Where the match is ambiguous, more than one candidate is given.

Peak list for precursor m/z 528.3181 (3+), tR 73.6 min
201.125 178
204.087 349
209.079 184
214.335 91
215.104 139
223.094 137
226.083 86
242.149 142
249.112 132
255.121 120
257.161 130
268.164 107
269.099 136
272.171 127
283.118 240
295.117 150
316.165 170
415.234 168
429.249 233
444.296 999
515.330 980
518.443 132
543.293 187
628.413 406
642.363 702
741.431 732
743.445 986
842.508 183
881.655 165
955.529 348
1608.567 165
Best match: VPAFLNVVDIAGLVR, confident
Monoisotopic mass: 1581.9243 Da | Precursor mass error: +5.2 ppm | Matched intensity: 73% | Bond coverage: 8 of 14 | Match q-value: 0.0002 | Protein's organism: Galleria mellonella | Neutral mass: 1581.932 Da | Order not fixed by the main ion series: V1-A3, L5-N6, G12-R15
Annotation: 444.30 (y4+); 515.33 (y5+); 628.41 (y6+); 743.45 (y7+); 842.51 (y8+); 268.16 (b3+); 415.23 (b4+); 642.36 (b6+); 741.43 (b7+); 955.53 (b9+); 257.16 (y2-NH3+); 215.10 (int(VD)); 242.15 (int(IAG)); 316.17 (int(PAF)); 429.25 (int(PAFL)); 543.29 (int(PAFLN))

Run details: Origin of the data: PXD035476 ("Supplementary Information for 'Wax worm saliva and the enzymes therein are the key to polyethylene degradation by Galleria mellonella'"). This sample is of Galleria mellonella origin. Recorded for this sample: material: saliva; time: larva; medium: beeswax. The digesting enzyme was trypsin. The instrument used was Q Exactive HF.